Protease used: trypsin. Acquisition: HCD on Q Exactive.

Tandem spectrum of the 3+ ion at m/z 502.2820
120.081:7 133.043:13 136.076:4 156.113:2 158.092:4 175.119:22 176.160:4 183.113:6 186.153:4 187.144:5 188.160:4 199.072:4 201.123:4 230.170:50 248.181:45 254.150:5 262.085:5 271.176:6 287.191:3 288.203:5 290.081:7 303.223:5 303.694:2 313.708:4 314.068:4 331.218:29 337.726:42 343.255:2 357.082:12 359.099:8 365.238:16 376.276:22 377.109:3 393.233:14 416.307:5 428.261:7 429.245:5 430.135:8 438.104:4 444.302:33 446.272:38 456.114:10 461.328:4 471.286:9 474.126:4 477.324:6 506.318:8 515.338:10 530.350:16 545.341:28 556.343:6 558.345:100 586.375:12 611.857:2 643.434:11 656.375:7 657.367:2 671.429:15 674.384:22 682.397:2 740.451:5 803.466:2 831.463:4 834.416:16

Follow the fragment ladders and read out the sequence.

A precursor at m/z 502.2820 with charge 3+ means a neutral mass of 1503.824 Da.

Reading from the C-terminal end, the y series starts at water plus a proton (19.018):
y1 175.119: +156.101 = R
y2 288.203: +113.084 = L/I
y4 446.272: +158.069 = a gap, perhaps A + S, or G + T
y5 545.341: +99.069 = V
y6 674.384: +129.043 = E
y7 834.416: +160.032 = C(+57.02)
Subtract the last y ion from the whole peptide (MH+): 670.42 = a gap (residues unknown)

Starting from a proton (1.007), the b series reads from the N-terminus:
b1 331.218: +330.211 = T with the terminal +229.16
b2 444.302: +113.084 = L/I
b3 558.345: +114.043 = N
b4 671.429: +113.084 = L/I
b5 831.463: +160.034 = C(+57.02)

Sequence with mass gaps: (+229.16)-TLNLC(+57.02)EV<gap 158.069>LR. L is written for L/I.

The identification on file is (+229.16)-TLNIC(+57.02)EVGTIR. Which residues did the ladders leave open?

GT weighs 158.069, for the gap of 158.069.
Total: 1503.828 Da calculated, 1503.824 Da from the precursor.

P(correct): 99%
Ions assigned: 175.119 [y1]; 288.203 [y2]; 446.272 [y4]; 545.341 [y5]; 674.384 [y6]; 834.416 [y7]; 331.218 [b1]; 444.302 [b2]; 558.345 [b3]; 671.429 [b4]; 831.463 [b5]; 158.092 [y1-NH3]; 271.176 [y2-NH3]; 428.261 [y4-H2O]; 429.245 [y4-NH3]; 656.375 [y6-H2O]; 303.223 [a1]; 416.307 [a2]; 530.350 [a3]; 643.434 [a4]; 803.466 [a5]; 262.085 [int. C(+57.02)E-CO]; 290.081 [int. C(+57.02)E]; 133.043 [imm. C(cam)]; 230.170 [tag ion]